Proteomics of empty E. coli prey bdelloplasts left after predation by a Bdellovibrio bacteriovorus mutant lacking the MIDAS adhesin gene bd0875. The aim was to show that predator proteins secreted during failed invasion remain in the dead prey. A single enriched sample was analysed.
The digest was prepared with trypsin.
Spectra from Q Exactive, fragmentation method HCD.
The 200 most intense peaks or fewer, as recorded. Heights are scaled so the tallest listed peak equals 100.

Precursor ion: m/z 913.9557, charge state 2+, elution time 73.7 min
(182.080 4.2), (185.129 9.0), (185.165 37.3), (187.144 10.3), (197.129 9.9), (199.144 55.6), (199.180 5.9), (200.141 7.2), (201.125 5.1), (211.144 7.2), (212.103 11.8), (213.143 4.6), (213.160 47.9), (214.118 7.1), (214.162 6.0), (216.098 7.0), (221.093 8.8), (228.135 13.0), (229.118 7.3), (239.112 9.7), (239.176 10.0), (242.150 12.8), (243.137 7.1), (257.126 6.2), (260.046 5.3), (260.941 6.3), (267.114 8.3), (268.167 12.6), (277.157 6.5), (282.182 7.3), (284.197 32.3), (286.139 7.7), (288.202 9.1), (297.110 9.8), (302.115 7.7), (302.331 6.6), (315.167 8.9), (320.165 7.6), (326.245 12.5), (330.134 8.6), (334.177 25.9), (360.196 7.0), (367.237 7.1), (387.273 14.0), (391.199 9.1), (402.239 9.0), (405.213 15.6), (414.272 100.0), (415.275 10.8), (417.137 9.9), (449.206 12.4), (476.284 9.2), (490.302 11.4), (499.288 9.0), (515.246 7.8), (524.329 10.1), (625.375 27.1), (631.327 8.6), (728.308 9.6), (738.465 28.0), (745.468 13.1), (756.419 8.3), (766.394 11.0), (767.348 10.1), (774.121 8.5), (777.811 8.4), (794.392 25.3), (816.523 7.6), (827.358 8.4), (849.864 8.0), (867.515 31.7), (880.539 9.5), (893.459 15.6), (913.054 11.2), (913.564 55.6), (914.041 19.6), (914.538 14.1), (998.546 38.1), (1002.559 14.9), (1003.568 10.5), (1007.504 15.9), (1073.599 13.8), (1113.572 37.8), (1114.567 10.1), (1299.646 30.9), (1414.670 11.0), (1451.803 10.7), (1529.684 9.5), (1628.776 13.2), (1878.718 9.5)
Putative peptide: VVVDDWDMEITHVIR
Confidence: firm
Modifications: none; Formula: C81H127N21O25S; Theoretical neutral mass: 1825.9033 Da; Bonds covered: 12 of 14; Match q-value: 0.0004; Peptide ends: one end was not made by the enzyme; Order not shown by the fragments: I14-R15
Annotation:
| m/z | ion |
|---|---|
| 199.14 | b2+ |
| 998.55 | y8+ |
| 1113.57 | y9+ |
| 867.52 | y7+ |
| 1299.65 | y10+ |
| 738.47 | y6+ |
| 625.38 | y5+ |
| 387.27 | y3+ |
| 1628.78 | y13+ |
| 1414.67 | y11+ |
| 1114.57 | y9+ isotope |
| 524.33 | y4+ |
| 417.14 | internal DDW |
| 1529.68 | y12+ |
| 288.20 | y2+ |